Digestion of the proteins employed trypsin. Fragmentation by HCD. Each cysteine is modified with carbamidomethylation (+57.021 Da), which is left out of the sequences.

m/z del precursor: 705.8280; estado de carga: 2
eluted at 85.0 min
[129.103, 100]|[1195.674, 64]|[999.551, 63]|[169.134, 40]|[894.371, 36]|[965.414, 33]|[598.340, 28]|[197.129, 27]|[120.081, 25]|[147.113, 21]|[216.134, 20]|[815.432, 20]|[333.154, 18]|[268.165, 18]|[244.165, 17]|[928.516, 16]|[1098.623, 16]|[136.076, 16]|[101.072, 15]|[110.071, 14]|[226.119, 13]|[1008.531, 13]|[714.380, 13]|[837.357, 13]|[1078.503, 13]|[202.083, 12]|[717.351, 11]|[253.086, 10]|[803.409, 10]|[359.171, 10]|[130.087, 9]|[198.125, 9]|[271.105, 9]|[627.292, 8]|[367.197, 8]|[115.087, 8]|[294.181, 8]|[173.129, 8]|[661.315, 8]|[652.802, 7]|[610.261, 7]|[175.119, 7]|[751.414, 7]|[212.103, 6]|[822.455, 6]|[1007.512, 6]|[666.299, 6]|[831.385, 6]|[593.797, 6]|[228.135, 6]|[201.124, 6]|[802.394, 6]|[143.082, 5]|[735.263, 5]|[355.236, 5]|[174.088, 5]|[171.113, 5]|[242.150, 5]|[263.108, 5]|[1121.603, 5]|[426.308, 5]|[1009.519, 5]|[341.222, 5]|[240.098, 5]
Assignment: FGQLAGPFEECR
Confidence: probable
Mass error: +1.2 ppm; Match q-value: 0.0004; Stretches of unproven order: F1-Q3, P7-C11
Fragment assignments: y7 at 894.371, y8 at 965.414, immonium F at 120.081, b3 at 333.154, immonium Q at 101.072, y6 at 837.357, y9 at 1078.503, y1 at 175.119